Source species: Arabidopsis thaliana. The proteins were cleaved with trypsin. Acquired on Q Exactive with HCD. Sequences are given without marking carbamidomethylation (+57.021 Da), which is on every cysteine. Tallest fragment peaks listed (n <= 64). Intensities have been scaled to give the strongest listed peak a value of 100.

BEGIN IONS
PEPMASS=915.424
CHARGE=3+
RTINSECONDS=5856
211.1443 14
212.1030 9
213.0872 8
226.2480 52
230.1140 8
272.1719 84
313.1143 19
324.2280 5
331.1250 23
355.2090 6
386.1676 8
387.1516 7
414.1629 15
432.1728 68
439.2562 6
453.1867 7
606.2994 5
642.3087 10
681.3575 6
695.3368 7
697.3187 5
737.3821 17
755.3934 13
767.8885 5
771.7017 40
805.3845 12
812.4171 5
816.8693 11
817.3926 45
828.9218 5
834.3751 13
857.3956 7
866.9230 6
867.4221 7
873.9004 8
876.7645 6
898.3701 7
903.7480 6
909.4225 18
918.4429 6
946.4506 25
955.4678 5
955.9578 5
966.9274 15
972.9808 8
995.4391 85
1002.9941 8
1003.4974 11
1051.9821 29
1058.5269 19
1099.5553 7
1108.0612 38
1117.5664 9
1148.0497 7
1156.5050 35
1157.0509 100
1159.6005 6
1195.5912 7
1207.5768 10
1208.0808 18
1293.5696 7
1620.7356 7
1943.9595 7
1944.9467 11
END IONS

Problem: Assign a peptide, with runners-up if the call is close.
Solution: DSQTPLLGGENPELHPSDFTGVT(ph)PR
Estimated probability: 98%
Not ruled out: none found

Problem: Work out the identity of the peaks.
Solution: y21++ (1157.0509) | y18++ (995.4391) | y2 (272.1719) | b4 (432.1728) | y21-H3PO4++ (1108.0612) | y10 (1156.5050) | y19++ (1051.9821) | y18-H3PO4++ (946.4506) | b3 (331.1250) | y10-H3PO4 (1058.5269) | b3-H2O (313.1143) | y22++ iso1 (1208.0808) | p-H2O+++ (909.4225) | b7-H2O (737.3821) | y17++ (966.9274) | b4-H2O (414.1629) | internal PL (211.1443) | b7 (755.3934) | y22+++ (805.3845) | y14++ (816.8693) | y19-H3PO4++ iso1 (1003.4974) | y22++ (1207.5768) | b6 (642.3087) | internal NP (212.1030) | internal QT (230.1140) | y15++ (873.9004) | y19-H3PO4++ (1002.9941) | y11-H3PO4 (1195.5912) | y11 (1293.5696) | y7 (857.3956) | y3 (453.1867) | y21-H2O++ (1148.0497) | y3-H3PO4 (355.2090) | b8 (812.4171) | y14-H3PO4++ (767.8885) | internal PLL (324.2280)